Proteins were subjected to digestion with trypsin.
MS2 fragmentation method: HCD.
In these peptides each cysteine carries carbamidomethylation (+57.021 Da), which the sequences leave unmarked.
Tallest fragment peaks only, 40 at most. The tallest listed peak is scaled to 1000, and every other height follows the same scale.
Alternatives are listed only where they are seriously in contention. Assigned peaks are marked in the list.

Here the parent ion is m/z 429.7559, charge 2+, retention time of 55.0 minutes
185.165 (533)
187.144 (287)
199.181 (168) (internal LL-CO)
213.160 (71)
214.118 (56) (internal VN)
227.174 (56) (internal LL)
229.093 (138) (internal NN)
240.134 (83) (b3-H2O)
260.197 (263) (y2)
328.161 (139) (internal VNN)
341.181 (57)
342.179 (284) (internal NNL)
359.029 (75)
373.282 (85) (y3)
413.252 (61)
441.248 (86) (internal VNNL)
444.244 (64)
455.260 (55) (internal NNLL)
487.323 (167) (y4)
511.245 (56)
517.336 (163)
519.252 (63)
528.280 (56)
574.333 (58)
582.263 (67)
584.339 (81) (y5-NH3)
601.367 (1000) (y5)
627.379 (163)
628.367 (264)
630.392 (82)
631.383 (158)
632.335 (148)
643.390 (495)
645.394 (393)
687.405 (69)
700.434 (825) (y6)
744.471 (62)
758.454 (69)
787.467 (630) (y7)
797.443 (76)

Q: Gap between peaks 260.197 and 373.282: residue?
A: For a gap of 113.085, the match is leucine or isoleucine (L/I), with residue mass 113.084.

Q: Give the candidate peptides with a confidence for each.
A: ASVNNLLK
How sure: confident, 99%

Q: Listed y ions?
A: y2, y3, y4, y5, y6 and y7.

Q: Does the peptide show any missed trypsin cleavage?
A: The peptide contains none.

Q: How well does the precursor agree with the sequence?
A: The theoretical value, m/z 429.7558, yields a relative error of +0.2 ppm.

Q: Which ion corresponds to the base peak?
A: That's y5 at m/z 601.367, in other words the last 5 residues (NNLLK), charge 1+.